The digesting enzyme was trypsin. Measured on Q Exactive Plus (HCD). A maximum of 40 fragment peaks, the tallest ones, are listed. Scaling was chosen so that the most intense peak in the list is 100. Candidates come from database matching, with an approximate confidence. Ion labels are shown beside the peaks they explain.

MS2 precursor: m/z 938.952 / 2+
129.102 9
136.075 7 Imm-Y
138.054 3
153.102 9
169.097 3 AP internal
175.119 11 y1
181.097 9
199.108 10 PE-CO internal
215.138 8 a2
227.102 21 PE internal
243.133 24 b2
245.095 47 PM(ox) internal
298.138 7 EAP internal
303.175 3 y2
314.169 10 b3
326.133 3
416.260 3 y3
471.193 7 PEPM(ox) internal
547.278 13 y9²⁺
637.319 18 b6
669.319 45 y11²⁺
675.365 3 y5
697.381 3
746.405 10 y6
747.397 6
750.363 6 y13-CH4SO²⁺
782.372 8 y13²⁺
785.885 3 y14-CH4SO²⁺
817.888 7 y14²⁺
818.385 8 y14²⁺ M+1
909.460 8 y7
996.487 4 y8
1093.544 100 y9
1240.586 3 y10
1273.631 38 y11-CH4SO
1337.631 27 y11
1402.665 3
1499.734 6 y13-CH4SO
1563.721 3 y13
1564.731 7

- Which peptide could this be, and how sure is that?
  LEAPEPM(ox)PSYAQMLQR
Est. probability: 99%

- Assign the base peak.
  m/z 1093.544, ion y9, the last 9 residues (PSYAQMLQR), charge 1+.